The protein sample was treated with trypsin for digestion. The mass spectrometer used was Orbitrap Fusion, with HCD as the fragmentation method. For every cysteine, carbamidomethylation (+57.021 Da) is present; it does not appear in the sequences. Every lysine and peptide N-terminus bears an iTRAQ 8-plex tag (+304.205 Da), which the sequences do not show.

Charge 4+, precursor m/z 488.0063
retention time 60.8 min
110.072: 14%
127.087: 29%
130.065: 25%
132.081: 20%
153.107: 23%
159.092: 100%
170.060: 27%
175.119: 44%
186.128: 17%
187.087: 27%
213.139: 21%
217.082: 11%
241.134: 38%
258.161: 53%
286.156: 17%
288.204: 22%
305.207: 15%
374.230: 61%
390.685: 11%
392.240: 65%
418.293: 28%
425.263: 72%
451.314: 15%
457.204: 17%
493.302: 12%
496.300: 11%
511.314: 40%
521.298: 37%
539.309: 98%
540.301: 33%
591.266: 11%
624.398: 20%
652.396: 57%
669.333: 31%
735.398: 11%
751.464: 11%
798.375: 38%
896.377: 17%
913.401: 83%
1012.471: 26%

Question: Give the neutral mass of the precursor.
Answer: Multiplying (m/z − 1.00728) by 4 gives a neutral mass of 1947.996 Da.

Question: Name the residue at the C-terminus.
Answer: R = arginine.

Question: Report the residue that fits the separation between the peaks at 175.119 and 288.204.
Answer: Between the peaks lies a gap of 113.085, matching leucine or isoleucine (L/I), for which the residue mass is 113.084.

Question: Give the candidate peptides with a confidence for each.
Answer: {"SFLVWVN[Deamidated]EEDHLR": "99%"}

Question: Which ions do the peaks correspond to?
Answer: imm H (110.072) | imm W (159.092) | y1 (175.119) | int VW-CO (258.161) | int VW (286.156) | y2 (288.204) | y6-H2O^2+ (390.685) | y3 (425.263) | y7^2+ (457.204) | a2 (511.314) | b2-H2O (521.298) | b2 (539.309) | y9-NH3^2+ (591.266) | a3 (624.398) | b3 (652.396) | y5 (669.333) | b4 (751.464) | y6 (798.375) | y7-NH3 (896.377) | y7 (913.401) | y8 (1012.471)

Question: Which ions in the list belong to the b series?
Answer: b2, b3 and b4.

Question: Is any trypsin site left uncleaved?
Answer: Count: 0.

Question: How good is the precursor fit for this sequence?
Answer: The mass error is -1.9 ppm, as the calculated m/z is 488.0072.